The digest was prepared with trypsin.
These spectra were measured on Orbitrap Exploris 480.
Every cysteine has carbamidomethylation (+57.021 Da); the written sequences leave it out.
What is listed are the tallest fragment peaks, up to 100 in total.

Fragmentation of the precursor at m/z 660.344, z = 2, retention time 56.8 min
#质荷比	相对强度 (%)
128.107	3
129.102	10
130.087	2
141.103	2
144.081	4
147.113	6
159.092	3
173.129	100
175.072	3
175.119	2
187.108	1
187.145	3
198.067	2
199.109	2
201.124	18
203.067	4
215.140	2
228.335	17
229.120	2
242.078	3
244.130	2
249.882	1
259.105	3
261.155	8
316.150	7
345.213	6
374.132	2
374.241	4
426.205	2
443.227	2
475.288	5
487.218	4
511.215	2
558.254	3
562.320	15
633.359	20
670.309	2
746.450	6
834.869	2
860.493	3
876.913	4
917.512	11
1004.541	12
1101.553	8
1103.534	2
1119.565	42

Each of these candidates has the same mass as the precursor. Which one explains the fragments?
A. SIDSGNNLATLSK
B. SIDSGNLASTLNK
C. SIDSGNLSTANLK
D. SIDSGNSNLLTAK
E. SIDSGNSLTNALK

Answer: B (SIDSGNLASTLNK). How many b and y ions match? 8 for A, 13 for B, 10 for C, 8 for D and 8 for E.

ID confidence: 0.99
Matched peaks:
y1 147.113
y2 261.155
y3 374.241
y4 475.288
y5 562.320
y6 633.359
y7 746.450
y8 860.493
y9 917.512
y10 1004.541
y11 1119.565
b2 201.124
b3 316.150
y1-H2O 129.102
y1-NH3 130.087
y2-NH3 244.130
y11-H2O 1101.553
b7-NH3 670.309
a2 173.129
internal-DS-CO 175.072
internal-TL-CO 187.145
internal-DS 203.067
internal-TL 215.140
internal-ID 229.120
internal-SGN 259.105
internal-DSGN 374.132